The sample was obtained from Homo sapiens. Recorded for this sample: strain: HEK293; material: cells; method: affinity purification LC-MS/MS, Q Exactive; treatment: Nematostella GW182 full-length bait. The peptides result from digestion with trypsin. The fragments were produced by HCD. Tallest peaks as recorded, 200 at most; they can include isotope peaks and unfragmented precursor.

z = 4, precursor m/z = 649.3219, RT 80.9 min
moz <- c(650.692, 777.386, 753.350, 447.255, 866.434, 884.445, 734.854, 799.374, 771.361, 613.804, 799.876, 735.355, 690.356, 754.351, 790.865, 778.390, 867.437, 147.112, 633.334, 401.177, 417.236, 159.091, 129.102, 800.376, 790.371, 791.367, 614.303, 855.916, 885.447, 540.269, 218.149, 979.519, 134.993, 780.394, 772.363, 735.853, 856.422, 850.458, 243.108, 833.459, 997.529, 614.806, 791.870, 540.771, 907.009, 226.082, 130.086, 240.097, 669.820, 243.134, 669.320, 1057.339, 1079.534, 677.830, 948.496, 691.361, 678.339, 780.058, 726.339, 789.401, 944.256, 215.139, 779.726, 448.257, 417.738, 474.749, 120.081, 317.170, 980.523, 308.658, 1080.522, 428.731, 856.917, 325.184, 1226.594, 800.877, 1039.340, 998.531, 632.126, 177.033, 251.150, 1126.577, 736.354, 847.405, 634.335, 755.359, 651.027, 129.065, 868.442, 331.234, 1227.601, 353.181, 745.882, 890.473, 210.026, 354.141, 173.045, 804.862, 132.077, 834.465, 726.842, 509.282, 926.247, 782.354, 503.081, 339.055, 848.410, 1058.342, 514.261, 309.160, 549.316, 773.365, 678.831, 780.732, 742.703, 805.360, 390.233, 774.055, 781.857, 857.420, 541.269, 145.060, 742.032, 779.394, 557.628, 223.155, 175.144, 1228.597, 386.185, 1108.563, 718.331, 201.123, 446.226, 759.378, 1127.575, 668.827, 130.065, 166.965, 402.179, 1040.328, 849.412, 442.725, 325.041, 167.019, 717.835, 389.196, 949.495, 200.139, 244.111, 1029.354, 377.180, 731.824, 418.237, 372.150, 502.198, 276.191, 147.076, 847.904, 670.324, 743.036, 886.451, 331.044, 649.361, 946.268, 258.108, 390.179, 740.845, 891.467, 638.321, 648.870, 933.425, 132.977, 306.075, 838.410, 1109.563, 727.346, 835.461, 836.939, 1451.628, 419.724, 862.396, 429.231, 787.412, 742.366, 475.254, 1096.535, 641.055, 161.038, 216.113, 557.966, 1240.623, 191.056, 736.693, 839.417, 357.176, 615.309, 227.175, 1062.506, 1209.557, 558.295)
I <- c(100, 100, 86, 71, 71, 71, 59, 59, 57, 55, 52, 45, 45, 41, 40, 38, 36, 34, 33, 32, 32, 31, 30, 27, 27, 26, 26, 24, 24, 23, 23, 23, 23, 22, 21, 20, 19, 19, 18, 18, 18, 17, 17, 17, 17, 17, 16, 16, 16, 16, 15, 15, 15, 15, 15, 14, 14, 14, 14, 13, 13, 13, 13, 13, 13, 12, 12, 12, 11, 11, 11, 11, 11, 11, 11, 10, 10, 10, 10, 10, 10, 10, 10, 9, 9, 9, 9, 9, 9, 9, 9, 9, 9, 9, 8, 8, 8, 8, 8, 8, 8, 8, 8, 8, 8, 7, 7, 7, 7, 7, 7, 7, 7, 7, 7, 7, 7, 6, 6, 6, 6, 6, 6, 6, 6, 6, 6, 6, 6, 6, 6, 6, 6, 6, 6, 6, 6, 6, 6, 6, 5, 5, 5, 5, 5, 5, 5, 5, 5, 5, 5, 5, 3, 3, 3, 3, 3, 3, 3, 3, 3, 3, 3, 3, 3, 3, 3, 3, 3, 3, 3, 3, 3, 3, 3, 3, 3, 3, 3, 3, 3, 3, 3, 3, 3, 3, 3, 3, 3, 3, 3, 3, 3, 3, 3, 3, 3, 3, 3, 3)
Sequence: EQIREDILENQFMDSRMQLAK
Confidence: near certain, 99%
Modified residues: none; Chemical formula: C109H180N32O37S2; Source protein: Glutathione S-transferase Mu 2 (GSTM2, P28161); Species: Homo sapiens; Precursor neutral mass: 2593.258 Da
Peak assignments: 753.350 is b6-H2O; 866.434 is b7-H2O; 884.445 is b7; 734.854 is y12^2+; 799.374 is y13^2+; 771.361 is b6; 613.804 is y10^2+; 799.876 is y13^2+ 13C; 735.355 is y12^2+ 13C; 754.351 is b6-H2O 13C; 790.865 is y13-NH3^2+; 867.437 is b7-H2O 13C; 147.112 is y1; 401.177 is int. RED; 417.236 is y7^2+; 129.102 is y1-H2O; 800.376 is y13^2+ 13C2; 790.371 is y13-H2O^2+; 791.367 is y13-NH3^2+ 13C; 614.303 is y10^2+ 13C; 855.916 is y14^2+; 885.447 is b7 13C; 540.269 is y9^2+; 218.149 is y2; 979.519 is b8-H2O; 780.394 is y19^3+ 13C2; 772.363 is b6 13C; 735.853 is y12^2+ 13C2; 856.422 is y14^2+ 13C; 243.108 is int. NQ; 833.459 is y7; 997.529 is b8; 614.806 is y10^2+ 13C2; 791.870 is y13-NH3^2+ 13C2; 540.771 is y9^2+ 13C; 130.086 is y1-NH3; 240.097 is b2-H2O; 669.820 is y11-NH3^2+ 13C; 243.134 is int. LE; 669.320 is y11-NH3^2+; 1079.534 is y9; 677.830 is y11^2+; 948.496 is y8; 780.058 is y19^3+ 13C; 726.339 is y12-NH3^2+; 215.139 is int. LE-CO; 779.726 is y19^3+; 417.738 is y7^2+ 13C; 474.749 is y8^2+; 120.081 is imm. F; 980.523 is b8-H2O 13C; 856.917 is y14^2+ 13C2; 1226.594 is y10; 800.877 is y13^2+ 13C3; 998.531 is b8 13C; 1126.577 is b9; 736.354 is y12^2+ 13C3; 847.405 is y14-NH3^2+; 755.359 is b6-H2O 13C2; 868.442 is b7-H2O 13C2; 331.234 is y3; 1227.601 is y10 13C; 353.181 is b3-H2O; 354.141 is int. ENQ-H2O; 834.465 is y7 13C; 726.842 is y12-NH3^2+ 13C; 509.282 is b4-H2O; 514.261 is int. IRED; 773.365 is b6 13C2; 780.732 is y19^3+ 13C3; 742.703 is y18^3+ 13C2; 857.420 is y14^2+ 13C3; 541.269 is y9^2+ 13C2; 742.032 is y18^3+; 1228.597 is y10 13C2; 386.185 is b6^2+; 1108.563 is b9-H2O; 201.123 is y2-NH3; 1127.575 is b9 13C; 668.827 is y11-H2O^2+; 402.179 is int. RED 13C; 442.725 is b7^2+; 949.495 is y8 13C; 200.139 is y2-H2O; 244.111 is int. NQ 13C; 377.180 is b6-H2O^2+; 418.237 is y7^2+ 13C2; 372.150 is int. ENQ; 847.904 is y14-NH3^2+ 13C; 670.324 is y11-NH3^2+ 13C2; 743.036 is y18^3+ 13C3; 886.451 is b7 13C2; 258.108 is b2; 390.179 is int. NQF; 638.321 is b5-H2O; 1109.563 is b9-H2O 13C; 727.346 is y12-NH3^2+ 13C2; 835.461 is y7 13C2; 742.366 is y18^3+ 13C; 475.254 is y8^2+ 13C; 1240.623 is b10; 357.176 is int. LEN; 615.309 is y10^2+ 13C3; 227.175 is int. IL; 1062.506 is y9-NH3